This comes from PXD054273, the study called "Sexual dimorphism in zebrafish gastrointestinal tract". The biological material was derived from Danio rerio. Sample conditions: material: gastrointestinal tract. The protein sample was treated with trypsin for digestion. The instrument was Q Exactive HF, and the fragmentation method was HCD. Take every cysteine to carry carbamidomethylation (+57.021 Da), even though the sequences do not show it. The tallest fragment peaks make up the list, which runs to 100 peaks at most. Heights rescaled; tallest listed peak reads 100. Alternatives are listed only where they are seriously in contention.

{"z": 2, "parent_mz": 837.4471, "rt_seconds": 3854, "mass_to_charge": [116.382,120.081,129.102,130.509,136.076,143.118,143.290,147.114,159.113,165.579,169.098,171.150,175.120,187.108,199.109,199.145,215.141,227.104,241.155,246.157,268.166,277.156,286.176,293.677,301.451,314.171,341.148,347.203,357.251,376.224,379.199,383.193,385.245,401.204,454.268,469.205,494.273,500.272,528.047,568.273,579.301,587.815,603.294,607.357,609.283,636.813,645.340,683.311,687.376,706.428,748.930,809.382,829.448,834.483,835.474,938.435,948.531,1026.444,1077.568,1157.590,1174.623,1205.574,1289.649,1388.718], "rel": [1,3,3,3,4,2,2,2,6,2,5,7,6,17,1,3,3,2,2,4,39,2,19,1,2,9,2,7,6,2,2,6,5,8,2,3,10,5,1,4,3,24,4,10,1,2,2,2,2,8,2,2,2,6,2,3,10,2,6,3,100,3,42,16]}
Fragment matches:
| m/z | ion |
|---|---|
| 175.120 | y1 |
| 246.157 | y2 |
| 347.203 | y3 |
| 494.273 | y4 |
| 607.357 | y5 |
| 706.428 | y6 |
| 834.483 | y7 |
| 948.531 | y8 |
| 1077.568 | y9 |
| 1174.623 | y10 |
| 587.815 | y10(2+) |
| 1289.649 | y11 |
| 1388.718 | y12 |
| 187.108 | b2 |
| 286.176 | b3 |
| 385.245 | b4 |
| 500.272 | b5 |
| 1157.590 | y10-NH3 |
| 579.301 | y10-NH3(2+) |
| 636.813 | y11-NH3(2+) |
| 169.098 | b2-H2O |
| 268.166 | b3-H2O |
| 159.113 | a2 |
| 357.251 | a4 |
| 171.150 | int VV-CO |
| 199.109 | int PE-CO |
| 199.145 | int VV |
| 227.104 | int PE |
| 314.171 | int VVD |
| 341.148 | int PEN |
| 401.204 | int SVVD |
| 469.205 | int PENQ |
| 568.273 | int PENQV |
| 120.081 | Imm-F |
Suggested sequence: VSVVDPENQVLFTAR
P(correct): 99%
Modified residues: none | Chemical formula: C74H120N20O24 | Calculated monoisotopic mass: 1672.8784 Da | Precursor error: +0.7 ppm | Matched intensity: 85% | Cleavages seen: 13 of 14 | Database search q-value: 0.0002 | Source protein: Aminopeptidase NAALADL1 (naaladl1, A2BGQ8) | Residues: 121-135 | Species: Danio rerio | Neutral mass: 1672.880 Da